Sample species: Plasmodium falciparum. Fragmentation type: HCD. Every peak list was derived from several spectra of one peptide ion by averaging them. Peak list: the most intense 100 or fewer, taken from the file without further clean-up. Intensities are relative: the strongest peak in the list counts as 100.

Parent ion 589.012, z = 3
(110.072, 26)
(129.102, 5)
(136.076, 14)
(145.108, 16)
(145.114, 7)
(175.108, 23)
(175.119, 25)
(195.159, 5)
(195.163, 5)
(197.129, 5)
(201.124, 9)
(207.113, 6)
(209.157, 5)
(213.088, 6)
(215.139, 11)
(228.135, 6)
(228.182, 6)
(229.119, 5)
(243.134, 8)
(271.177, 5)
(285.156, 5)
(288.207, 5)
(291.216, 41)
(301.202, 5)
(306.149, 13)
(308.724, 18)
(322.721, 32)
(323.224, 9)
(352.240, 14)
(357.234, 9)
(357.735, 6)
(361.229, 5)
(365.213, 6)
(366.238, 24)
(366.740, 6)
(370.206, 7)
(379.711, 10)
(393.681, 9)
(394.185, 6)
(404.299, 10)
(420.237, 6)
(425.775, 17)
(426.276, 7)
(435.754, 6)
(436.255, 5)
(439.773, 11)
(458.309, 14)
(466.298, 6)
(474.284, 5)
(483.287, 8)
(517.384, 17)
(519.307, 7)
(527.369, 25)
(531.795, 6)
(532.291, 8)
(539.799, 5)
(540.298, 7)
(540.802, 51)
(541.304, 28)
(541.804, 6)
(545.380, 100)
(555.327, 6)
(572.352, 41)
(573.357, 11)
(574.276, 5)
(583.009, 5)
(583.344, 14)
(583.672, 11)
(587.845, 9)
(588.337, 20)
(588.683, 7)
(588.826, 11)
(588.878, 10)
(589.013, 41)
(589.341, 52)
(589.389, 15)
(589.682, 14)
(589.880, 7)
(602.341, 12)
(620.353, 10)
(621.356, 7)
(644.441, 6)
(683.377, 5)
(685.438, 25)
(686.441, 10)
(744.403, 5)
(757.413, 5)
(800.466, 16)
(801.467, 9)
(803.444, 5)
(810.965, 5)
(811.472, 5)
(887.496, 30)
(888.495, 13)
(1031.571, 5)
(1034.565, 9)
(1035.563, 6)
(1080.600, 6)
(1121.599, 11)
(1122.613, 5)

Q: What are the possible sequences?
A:
- (itraq4)-K(itraq4)VQSFSDINGLLR (prob. 99%)

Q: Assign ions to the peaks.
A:
| m/z | ion |
|---|---|
| 175.119 | y1 |
| 288.207 | y2 |
| 458.309 | y4 |
| 572.352 | y5 |
| 685.438 | y6 |
| 800.466 | y7 |
| 887.496 | y8 |
| 1034.565 | y9 |
| 1121.599 | y10 |
| 209.157 | b1++ |
| 644.441 | b3 |
| 322.721 | b3++ |
| 366.238 | b4++ |
| 439.773 | b5++ |
| 483.287 | b6++ |
| 1080.600 | b7 |
| 540.802 | b7++ |
| 271.177 | y2-NH3 |
| 555.327 | y5-NH3 |
| 357.234 | b4-H2O++ |
| 474.284 | b6-H2O++ |
| 531.795 | b7-H2O++ |
| 532.291 | b7-NH3++ |
| 583.009 | p-H2O+++ |
| 583.344 | p-NH3+++ |
| 589.013 | p+++ |
| 285.156 | ING internal |
| 145.108 | cleaved tag |
| 323.224 | b3++ M+1 |
| 357.735 | b4-H2O++ M+1 |
| 366.740 | b4++ M+1 |
| 541.304 | b7++ M+1 |
| 541.804 | b7++ M+2 |
| 573.357 | y5 M+1 |
| 583.672 | p-NH3+++ M+1 |
| 589.341 | p+++ M+1 |
| 589.682 | p+++ M+2 |
| 686.441 | y6 M+1 |
| 801.467 | y7 M+1 |
| 888.495 | y8 M+1 |
| 1035.563 | y9 M+1 |
| 1122.613 | y10 M+1 |